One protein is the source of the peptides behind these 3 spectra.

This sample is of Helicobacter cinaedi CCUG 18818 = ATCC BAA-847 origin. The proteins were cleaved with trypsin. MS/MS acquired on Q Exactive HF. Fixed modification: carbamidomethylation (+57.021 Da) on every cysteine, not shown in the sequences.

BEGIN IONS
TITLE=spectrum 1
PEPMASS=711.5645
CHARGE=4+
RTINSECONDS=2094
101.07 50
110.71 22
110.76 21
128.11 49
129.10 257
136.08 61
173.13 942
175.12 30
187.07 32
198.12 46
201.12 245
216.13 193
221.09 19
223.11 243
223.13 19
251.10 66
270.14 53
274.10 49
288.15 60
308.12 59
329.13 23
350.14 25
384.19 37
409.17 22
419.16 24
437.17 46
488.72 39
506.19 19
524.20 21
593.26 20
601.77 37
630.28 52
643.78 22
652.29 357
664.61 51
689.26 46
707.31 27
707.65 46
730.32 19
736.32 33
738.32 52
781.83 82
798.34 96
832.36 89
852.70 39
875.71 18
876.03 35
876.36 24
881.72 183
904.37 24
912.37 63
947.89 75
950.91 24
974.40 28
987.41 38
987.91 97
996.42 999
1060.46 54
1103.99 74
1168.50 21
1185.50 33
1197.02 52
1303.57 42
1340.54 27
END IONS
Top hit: TVSYGESKPACTSGDTPECNQENRR
Confidence: firm
Fragment annotation: 175.12 -> y1; 223.13 -> y3(2+); 488.72 -> y7(2+); 601.77 -> y9(2+); 1303.57 -> y10; 652.29 -> y10(2+); 738.32 -> y12(2+); 781.83 -> y13(2+); 832.36 -> y14(2+); 912.37 -> y15(2+); 947.89 -> y16(2+); 996.42 -> y17(2+); 664.61 -> y17(3+); 1060.46 -> y18(2+); 707.31 -> y18(3+); 1103.99 -> y19(2+); 736.32 -> y19(3+); 1168.50 -> y20(2+); 1197.02 -> y21(2+); 798.34 -> y21(3+); 852.70 -> y22(3+); 881.72 -> y23(3+); 201.12 -> b2; 288.15 -> b3; 1185.50 -> y9-NH3; 593.26 -> y9-NH3(2+); 643.78 -> y10-NH3(2+); 987.41 -> y17-H2O(2+); 987.91 -> y17-NH3(2+); 270.14 -> b3-H2O; 173.13 -> a2; 187.07 -> GE internal; 198.12 -> SK-H2O internal; 216.13 -> SK internal; 221.09 -> YG internal; 223.11 -> SY-CO internal; 251.10 -> SY internal; 274.10 -> GES internal; 308.12 -> SYG internal; 329.13 -> PAC internal; 350.14 -> YGE internal; 437.17 -> SYGE internal; 101.07 -> imm Q; 136.08 -> imm Y; 707.65 -> y18(3+) M+1

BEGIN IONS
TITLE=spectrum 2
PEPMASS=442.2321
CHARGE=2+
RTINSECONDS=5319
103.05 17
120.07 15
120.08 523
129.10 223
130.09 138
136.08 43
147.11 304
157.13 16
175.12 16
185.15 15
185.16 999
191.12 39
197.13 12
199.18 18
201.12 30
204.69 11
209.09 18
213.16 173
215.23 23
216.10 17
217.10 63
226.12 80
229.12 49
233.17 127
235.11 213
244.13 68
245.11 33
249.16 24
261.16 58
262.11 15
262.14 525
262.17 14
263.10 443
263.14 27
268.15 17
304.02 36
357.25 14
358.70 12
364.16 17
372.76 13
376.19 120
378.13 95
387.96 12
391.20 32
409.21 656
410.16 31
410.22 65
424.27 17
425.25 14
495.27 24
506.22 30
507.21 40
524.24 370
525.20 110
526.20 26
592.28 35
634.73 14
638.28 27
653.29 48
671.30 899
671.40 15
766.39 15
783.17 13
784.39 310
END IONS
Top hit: VLFDFDK
Confidence: firm
Fragment annotation: 147.11 -> y1; 262.14 -> y2; 409.21 -> y3; 524.24 -> y4; 671.30 -> y5; 784.39 -> y6; 213.16 -> b2; 129.10 -> y1-H2O; 130.09 -> y1-NH3; 244.13 -> y2-H2O; 245.11 -> y2-NH3; 391.20 -> y3-H2O; 506.22 -> y4-H2O; 507.21 -> y4-NH3; 653.29 -> y5-H2O; 185.16 -> a2; 233.17 -> LF-CO internal; 235.11 -> FD-CO internal; 261.16 -> LF internal; 263.10 -> FD internal; 376.19 -> LFD internal; 378.13 -> DFD internal; 120.08 -> imm F

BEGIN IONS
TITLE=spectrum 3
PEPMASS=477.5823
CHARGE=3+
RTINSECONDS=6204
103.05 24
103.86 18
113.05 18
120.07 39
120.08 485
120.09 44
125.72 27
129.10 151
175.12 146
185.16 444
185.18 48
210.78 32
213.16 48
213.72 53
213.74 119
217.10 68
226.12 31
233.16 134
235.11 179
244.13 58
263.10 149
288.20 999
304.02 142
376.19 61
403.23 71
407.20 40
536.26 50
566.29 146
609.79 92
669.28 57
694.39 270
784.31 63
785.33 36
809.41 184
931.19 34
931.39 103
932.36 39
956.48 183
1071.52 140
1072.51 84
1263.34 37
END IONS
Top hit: VLFDFDKYDIR
Confidence: firm
Fragment annotation: 175.12 -> y1; 288.20 -> y2; 403.23 -> y3; 566.29 -> y4; 694.39 -> y5; 809.41 -> y6; 956.48 -> y7; 1071.52 -> y8; 536.26 -> y8(2+); 609.79 -> y9(2+); 213.16 -> b2; 185.16 -> a2; 235.11 -> FD-CO internal; 244.13 -> DK internal; 263.10 -> FD internal; 376.19 -> LFD internal; 407.20 -> DKY internal; 120.08 -> imm F

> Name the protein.
Peptidoglycan-associated lipoprotein (HCBAA847_1320, A0AAI8MMZ9).

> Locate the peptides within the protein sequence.
VLFDFDK (53-59), VLFDFDKYDIR (53-63), TVSYGESKPACTSGDTPECNQENRR (126-150).

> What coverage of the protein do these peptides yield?
In residues: 36 of 157, or 23%.